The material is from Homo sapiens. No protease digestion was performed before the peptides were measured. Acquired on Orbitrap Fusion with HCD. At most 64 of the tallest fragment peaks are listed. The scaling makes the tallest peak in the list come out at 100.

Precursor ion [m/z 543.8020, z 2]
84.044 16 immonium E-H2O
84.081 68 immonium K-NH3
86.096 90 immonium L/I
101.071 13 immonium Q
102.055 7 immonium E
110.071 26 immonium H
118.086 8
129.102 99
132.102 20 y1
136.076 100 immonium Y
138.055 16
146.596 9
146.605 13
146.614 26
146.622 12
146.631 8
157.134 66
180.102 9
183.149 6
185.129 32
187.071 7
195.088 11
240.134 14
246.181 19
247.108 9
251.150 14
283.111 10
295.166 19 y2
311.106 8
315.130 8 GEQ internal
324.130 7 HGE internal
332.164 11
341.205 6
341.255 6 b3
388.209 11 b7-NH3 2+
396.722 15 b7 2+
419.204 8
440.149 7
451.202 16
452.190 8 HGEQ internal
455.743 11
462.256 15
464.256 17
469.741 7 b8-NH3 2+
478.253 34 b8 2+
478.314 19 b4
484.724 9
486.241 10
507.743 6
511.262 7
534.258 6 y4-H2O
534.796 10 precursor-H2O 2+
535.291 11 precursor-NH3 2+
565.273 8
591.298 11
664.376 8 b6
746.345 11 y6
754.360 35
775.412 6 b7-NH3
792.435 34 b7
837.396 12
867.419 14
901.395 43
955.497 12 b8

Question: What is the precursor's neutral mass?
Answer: 1085.589 Da. Working: subtract the proton mass 1.00728 from the m/z, then multiply by 2.

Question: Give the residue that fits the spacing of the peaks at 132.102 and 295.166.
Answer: Gap of 163.064 observed, consistent with residue mass 163.063 for tyrosine (Y).

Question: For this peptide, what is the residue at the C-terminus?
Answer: Leucine or isoleucine, written L/I.

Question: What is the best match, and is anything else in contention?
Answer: KVLHGEQYL
Assignment confidence: confident, 99%
Another precursor seems to contribute: ALM[Oxidation]YESEKV [z=2] - y1 118.086, b2 185.129, y2 246.181, b3 332.164, y4 462.256, y5 591.298, y6 754.360, y7 901.395